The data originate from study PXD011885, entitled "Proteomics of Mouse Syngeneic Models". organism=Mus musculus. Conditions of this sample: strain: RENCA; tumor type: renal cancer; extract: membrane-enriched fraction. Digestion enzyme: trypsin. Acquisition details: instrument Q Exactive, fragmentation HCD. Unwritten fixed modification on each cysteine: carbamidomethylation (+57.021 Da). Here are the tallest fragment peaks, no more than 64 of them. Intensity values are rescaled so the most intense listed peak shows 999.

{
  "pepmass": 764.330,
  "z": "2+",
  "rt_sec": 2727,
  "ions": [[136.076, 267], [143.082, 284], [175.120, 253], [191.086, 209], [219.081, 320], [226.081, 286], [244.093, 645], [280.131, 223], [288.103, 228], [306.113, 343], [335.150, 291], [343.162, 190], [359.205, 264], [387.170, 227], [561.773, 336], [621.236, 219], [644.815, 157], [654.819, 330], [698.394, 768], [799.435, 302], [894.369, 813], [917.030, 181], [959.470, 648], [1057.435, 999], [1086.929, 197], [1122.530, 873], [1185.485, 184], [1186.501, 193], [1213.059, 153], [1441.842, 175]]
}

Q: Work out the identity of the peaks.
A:
mz,ion
175.120,y1 +R
335.150,y2 +C
621.236,y5 +NGD
894.369,y8 +SSV
1057.435,y9 +Y
1185.485,y10 +Q
244.093,b2 +EN
343.162,b3 +V
226.081,b2-H2O
136.076,imm Y

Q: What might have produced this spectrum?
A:
  ENVQYSSVNGDCR	very high, 99%
Probable second peptide in the scan: SMSVYCTPNKPSR [z=2] - b2 219.081, b3 306.113, y3 359.205, y6 698.394, y8 959.470, y9 1122.530